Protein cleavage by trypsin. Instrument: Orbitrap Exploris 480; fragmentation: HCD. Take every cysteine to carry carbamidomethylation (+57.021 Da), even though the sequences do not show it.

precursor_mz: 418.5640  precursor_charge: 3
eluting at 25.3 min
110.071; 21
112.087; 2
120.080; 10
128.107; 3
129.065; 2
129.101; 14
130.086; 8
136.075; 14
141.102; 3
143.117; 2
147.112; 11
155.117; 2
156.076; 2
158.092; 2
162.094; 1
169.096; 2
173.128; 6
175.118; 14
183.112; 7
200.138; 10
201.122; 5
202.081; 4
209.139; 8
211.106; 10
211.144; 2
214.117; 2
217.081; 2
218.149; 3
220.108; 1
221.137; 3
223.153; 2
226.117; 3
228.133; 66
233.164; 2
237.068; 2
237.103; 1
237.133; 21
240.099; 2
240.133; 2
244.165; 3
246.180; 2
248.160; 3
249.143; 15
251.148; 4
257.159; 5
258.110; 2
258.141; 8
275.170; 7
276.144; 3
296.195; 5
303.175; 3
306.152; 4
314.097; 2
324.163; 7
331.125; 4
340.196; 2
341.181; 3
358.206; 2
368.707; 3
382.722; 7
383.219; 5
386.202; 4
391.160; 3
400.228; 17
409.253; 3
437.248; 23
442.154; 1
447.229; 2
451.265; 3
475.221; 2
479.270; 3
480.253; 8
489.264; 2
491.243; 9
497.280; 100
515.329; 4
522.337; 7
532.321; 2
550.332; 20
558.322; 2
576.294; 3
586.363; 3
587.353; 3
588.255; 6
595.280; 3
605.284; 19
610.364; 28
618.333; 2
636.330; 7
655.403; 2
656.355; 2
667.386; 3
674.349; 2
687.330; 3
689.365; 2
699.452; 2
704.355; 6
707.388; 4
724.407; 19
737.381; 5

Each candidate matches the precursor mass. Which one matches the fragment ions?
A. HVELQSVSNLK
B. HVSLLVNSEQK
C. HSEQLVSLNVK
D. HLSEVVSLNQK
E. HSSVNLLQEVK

Result: B, HVSLLVNSEQK.

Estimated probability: 99%
Matched peaks: b4+ (437.25), immonium H (110.07), b2+ (237.13), b5+ (550.33), y5+ (605.28), y1-H2O+ (129.10), y1+ (147.11), y4+ (491.24), a2+ (209.14), y2-NH3+ (258.14), y1-NH3+ (130.09), a5+ (522.34), b3+ (324.16), y2+ (275.17), y5-NH3+ (588.26), y6+ (704.36), y2-H2O+ (257.16), y3-H2O+ (386.20), int. NSE (331.13), b3-H2O+ (306.15), y6-NH3+ (687.33), a4+ (409.25), b5-H2O+ (532.32)